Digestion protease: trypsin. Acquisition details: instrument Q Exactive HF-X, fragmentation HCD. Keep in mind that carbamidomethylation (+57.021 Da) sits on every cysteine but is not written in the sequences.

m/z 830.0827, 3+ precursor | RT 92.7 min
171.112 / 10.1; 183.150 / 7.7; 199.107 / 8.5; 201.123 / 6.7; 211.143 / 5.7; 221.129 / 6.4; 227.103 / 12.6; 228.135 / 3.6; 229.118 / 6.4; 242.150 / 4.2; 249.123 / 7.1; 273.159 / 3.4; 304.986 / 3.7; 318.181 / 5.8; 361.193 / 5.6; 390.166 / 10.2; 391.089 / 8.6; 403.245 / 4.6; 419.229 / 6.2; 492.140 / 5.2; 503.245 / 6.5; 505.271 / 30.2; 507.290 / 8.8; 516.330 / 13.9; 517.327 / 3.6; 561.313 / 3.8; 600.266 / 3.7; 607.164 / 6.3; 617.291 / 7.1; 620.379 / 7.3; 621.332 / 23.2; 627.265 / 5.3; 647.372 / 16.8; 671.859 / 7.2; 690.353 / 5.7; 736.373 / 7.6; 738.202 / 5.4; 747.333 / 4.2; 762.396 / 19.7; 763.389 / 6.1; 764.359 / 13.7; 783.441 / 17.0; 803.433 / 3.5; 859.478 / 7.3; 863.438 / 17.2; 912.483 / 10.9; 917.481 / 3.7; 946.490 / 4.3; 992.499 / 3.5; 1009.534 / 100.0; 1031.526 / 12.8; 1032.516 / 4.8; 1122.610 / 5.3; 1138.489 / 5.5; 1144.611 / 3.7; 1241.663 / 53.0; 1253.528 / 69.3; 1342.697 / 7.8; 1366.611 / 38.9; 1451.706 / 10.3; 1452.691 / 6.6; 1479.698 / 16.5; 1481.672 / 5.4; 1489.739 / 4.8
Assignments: {"y8": 1009.53, "b10": 1253.53, "b11": 1366.61, "y8^2": 505.27, "b6": 762.40, "b7": 863.44, "y6": 783.44, "b5": 647.37, "b12": 1479.70, "b4": 516.33, "internal PEYLNF": 764.36, "internal PE": 227.10, "y7": 912.48, "a12": 1451.71, "internal PEY": 390.17, "y4": 507.29, "internal CDD": 391.09, "internal PE-CO": 199.11, "internal IP-CO": 183.15, "y5": 620.38, "internal PEYLN": 617.29, "internal DL-CO": 201.12, "internal DL": 229.12, "internal IP": 211.14, "b9": 1138.49, "y9": 1122.61, "b10^2": 627.27, "internal DTCD": 492.14, "b3": 403.25, "internal LN": 228.14, "y8-NH3": 992.50}
Possible sequences:
- RVFIMDTCDDLIPEYLNFVK [secure]
Modifications: only the fixed ones | Elemental formula: C113H174N26O33S2 | Calculated monoisotopic mass: 2487.2178 Da | Precursor mass error: +3.4 ppm | Intensity explained: 66% | Backbone bonds with an ion: 13 of 19 | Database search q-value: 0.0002 | Precursor neutral mass: 2487.226 Da
Apparently also in the isolation window: AVFTPINNLESLWR (2+), giving b2 171.11, b3 318.18, b4 419.23, y4 561.31, y5 690.35, y7 917.48, y8 1031.53, y9 1144.61, y10 1241.66